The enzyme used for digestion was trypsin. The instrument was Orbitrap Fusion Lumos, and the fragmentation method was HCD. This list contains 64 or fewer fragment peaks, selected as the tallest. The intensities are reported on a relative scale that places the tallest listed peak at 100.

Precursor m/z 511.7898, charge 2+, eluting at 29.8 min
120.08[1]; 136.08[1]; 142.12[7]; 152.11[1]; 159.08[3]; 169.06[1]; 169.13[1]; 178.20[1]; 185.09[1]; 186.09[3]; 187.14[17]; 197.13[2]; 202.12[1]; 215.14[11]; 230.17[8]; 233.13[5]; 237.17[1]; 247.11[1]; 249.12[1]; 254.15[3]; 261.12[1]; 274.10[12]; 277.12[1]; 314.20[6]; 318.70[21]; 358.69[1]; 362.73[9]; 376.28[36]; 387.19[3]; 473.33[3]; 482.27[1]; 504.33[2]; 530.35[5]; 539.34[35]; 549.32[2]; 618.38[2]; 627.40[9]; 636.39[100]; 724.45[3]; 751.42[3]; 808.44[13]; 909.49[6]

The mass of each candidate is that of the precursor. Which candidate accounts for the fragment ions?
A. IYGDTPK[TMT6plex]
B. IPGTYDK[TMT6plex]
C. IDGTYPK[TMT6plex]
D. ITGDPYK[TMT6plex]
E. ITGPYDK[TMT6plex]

Choice D (ITGDPYK[TMT6plex]).

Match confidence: confident, 99%
Explained peaks: 376.28 [y1]; 539.34 [y2]; 636.39 [y3]; 751.42 [y4]; 808.44 [y5]; 909.49 [y6]; 215.14 [b2]; 387.19 [b4]; 618.38 [y3-H2O]; 197.13 [b2-H2O]; 254.15 [b3-H2O]; 187.14 [a2]; 159.08 [internal-TG]; 233.13 [internal-PY-CO]; 261.12 [internal-PY]; 274.10 [internal-TGD]; 136.08 [imm Y]; 230.17 [tag ion]